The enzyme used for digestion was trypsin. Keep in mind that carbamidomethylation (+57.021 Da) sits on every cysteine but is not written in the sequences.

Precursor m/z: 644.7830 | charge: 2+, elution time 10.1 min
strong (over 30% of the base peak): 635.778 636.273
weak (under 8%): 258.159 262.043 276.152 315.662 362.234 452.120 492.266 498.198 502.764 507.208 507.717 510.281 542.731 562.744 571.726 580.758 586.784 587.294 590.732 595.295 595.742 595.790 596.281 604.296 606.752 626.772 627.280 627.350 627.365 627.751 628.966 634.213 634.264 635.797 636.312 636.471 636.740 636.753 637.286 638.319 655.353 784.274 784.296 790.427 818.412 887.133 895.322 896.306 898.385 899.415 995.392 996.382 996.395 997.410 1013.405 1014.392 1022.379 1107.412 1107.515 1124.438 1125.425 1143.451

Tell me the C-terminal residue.
K = lysine.

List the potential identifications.
QLREQY(+79.97)DEK [99%]

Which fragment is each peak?
276.152  y2
634.213  y4
580.758  y8++
655.353  b5
898.385  b6
1013.405  b7
507.208  b7++
571.726  b8++
1143.451  y8-NH3
638.319  b5-NH3
995.392  b7-H2O
996.382  b7-NH3
498.198  b7-H2O++
1124.438  b8-H2O
1125.425  b8-NH3
595.790  precursor-H3PO4++
635.778  precursor-H2O++
636.273  precursor-NH3++

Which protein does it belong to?
Poly(A)-specific ribonuclease PARN (PARN, O95453), residues 141 to 149.

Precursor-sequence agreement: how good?
We calculate m/z 644.7821, so the error is +1.4 ppm.

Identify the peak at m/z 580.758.
The peak at m/z 580.758 belongs to y8++, i.e. the last 8 residues (LREQYDEK), charge 2+.